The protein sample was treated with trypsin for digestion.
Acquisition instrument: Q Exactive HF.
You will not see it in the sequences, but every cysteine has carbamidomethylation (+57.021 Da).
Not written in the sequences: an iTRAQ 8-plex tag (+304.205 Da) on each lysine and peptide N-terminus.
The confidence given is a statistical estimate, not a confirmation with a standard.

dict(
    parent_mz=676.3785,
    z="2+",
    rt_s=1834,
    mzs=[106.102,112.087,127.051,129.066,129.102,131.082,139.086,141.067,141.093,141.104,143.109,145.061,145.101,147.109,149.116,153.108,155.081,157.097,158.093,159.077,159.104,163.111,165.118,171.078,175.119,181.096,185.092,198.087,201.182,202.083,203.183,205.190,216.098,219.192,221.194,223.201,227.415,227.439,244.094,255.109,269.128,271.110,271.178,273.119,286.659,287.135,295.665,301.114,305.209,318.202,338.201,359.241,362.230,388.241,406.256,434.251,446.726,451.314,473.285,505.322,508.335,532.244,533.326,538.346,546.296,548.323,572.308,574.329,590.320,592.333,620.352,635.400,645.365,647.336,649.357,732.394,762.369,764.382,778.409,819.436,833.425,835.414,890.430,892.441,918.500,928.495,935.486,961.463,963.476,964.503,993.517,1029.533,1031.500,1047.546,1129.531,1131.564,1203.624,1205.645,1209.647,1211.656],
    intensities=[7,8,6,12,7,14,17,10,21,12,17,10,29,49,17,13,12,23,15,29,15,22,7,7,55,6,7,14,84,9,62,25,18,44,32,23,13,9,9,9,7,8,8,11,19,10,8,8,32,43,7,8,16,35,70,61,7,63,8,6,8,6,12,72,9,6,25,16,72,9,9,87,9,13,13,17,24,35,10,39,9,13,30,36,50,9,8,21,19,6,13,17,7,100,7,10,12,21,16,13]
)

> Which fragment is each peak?
112.09 immonium R-NH3
158.09 y1-NH3
175.12 y1
271.18 y2-NH3
287.14 internal ATN
359.24 y3
406.26 a1
434.25 b1
473.29 y4
505.32 a2
533.33 b2
574.33 y5
620.35 b3
645.37 y6
732.39 y7
819.44 y8
918.50 y9
993.52 b7
1047.55 b8-NH3

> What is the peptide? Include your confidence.
EVSSATNALR - 0.99

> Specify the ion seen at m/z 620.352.
What appears at m/z 620.352 is b3, namely the first 3 residues (EVS), charge 1+.

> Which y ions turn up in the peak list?
y1, y3, y4, y5, y6, y7, y8 and y9.

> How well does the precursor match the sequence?
Error in ppm: +1.1 (calculated m/z 676.3778).

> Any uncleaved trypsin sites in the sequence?
Zero missed sites.